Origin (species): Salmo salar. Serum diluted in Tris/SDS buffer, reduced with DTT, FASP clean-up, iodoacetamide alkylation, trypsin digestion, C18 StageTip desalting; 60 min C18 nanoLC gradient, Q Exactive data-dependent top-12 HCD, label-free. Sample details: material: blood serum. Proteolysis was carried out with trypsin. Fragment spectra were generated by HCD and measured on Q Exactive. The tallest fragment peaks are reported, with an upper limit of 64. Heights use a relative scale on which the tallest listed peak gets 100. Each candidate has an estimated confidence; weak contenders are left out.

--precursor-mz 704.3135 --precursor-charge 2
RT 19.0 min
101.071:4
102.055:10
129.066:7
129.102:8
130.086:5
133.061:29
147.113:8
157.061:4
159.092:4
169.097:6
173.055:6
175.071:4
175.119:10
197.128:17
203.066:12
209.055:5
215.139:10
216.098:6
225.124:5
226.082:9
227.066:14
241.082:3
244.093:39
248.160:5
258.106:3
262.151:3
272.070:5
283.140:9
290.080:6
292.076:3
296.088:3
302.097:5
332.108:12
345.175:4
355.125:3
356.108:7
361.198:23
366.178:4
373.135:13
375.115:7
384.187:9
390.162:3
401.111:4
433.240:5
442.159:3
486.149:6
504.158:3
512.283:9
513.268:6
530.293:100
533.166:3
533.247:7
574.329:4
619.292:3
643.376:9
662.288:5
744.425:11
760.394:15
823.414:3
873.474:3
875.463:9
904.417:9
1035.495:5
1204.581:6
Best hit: DQEC[+57.0215]MTIPANTK
Chance of being right: 0.99
Chemical formula: C56H94N16O22S2
Precursor mass error: -3.2 ppm
From protein: Plasminogen (plg, A0A1S3S8H0)
Location: 69-80
Organism: Salmo salar
What each peak is: y1 (147.113) | y2 (248.160) | y4 (433.240) | y5 (530.293) | y6 (643.376) | y7 (744.425) | y8 (875.463) | y9 (1035.495) | b2 (244.093) | b3 (373.135) | b4 (533.166) | y1-H2O (129.102) | y1-NH3 (130.086) | y3-NH3 (345.175) | y5-H2O (512.283) | y5-NH3 (513.268) | b2-H2O (226.082) | b2-NH3 (227.066) | b3-H2O (355.125) | b3-NH3 (356.108) | a2 (216.098) | int. PA (169.097) | int. TI-H2O (197.128) | int. TI (215.139) | int. QE (258.106) | int. EC[+57.0215]-H2O (272.070) | int. PAN (283.140) | int. EC[+57.0215] (290.080) | int. C[+57.0215]M (292.076) | int. PANT (384.187) | Imm-Q (101.071) | Imm-E (102.055)